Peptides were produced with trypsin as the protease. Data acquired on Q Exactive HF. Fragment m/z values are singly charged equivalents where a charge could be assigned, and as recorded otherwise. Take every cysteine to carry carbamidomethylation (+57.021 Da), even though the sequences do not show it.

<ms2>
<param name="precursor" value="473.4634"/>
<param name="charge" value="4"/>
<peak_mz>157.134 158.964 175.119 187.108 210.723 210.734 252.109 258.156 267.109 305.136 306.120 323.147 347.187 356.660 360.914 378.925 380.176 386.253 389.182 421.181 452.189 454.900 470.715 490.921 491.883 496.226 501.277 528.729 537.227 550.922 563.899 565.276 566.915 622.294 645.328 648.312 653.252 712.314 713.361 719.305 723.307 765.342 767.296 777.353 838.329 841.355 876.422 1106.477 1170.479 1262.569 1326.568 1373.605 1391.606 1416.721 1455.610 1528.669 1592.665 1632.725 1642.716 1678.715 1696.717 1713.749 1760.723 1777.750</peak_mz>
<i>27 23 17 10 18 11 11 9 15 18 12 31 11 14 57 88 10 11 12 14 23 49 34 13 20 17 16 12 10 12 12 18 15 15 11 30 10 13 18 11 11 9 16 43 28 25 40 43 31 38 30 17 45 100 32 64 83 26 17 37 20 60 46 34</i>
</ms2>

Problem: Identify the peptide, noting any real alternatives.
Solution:
1. IANHEGVDDVEM(+15.99)DKM(+15.99)R (99%)

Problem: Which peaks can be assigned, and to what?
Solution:
157.13	a2
175.12	y1
258.16	y2-CH4SO
323.15	ANH internal
356.66	y5++
386.25	y3-CH4SO
389.18	y6-CH4SO++
421.18	y6++
452.19	ANHE internal
470.72	y7++
501.28	y4-CH4SO
565.28	b5
622.29	b6
648.31	y5-CH4SO
712.31	y5
719.31	y12-H2O++
777.35	y6-CH4SO
841.36	y6
876.42	y7-CH4SO
1106.48	y9-CH4SO
1170.48	y9
1262.57	y11-CH4SO
1326.57	b12
1391.61	y12-CH4SO
1455.61	y12
1528.67	y13-CH4SO
1592.67	y13
1642.72	y14-CH4SO
1713.75	y15-CH4SO
1760.72	y15-NH3
1777.75	y15

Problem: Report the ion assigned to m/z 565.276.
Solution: m/z 565.276 = b5; the first 5 residues (IANHE), charge 1+.

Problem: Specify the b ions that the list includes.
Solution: b5, b6 and b12.

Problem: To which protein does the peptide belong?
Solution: Subtilase family protein (Modular protein) (NCAV_1557, A0A2K5ASV5), residues 878 to 893.

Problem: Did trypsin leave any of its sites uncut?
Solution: The missed-cleavage count is 1, with no cut after K14.